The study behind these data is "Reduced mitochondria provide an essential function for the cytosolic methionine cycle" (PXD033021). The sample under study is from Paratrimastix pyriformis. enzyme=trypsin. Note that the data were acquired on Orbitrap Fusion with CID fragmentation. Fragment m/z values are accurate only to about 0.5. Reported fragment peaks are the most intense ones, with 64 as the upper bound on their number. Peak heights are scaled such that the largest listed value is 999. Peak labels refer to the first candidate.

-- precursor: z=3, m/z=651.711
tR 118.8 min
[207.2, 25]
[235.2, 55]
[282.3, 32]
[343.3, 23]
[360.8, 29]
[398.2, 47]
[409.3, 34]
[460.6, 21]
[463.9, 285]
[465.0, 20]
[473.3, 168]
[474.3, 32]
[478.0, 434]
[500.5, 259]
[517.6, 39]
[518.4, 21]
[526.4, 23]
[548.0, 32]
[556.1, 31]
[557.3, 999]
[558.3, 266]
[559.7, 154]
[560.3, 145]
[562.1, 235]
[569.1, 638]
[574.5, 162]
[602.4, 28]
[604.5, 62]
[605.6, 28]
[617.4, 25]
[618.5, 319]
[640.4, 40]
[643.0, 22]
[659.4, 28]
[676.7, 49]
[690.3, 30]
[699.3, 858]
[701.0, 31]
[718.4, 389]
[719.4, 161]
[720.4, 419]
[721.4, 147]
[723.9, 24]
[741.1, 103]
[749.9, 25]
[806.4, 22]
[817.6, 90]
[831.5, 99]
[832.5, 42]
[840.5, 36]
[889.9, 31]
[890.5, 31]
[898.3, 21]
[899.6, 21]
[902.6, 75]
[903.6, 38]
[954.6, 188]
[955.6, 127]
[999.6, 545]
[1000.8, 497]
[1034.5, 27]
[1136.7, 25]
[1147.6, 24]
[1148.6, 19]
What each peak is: 557.3 [b_3], 699.3 [y_12++], 569.1 [y_10++], 999.6 [y_9], 478.0 [b_6++], 720.4 [b_4], 718.4 [y_6], 618.5 [b_9++], 558.3 [b_3 iso1], 500.5 [y_9++], 562.1 [b_8++], 954.6 [b_6], 719.4 [y_6 iso1], 721.4 [b_4 iso1], 955.6 [b_6 iso1], 831.5 [y_7], 817.6 [b_5], 902.6 [y_8], 832.5 [y_7 iso1], 903.6 [y_8 iso1], 840.5 [b_13++], 1136.7 [y_10], 617.4 [y_11++], 343.3 [b_1], 526.4 [b_7++]
Interpretation: (+229.16)-LVDYPHPALPLYAVR
Match confidence: secure, 99%
Modified residues: a TMT 6/10/11-plex tag on the N-terminus | Formula: C91[13C]4H146N21[15N]O22 | Intensity explained: 72% | Bond coverage: 9 of 14 | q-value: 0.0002 | Organism: Paratrimastix pyriformis | Measured neutral mass: 1952.111 Da | Order not shown by the fragments: V2-D3, P10-A13, V14-R15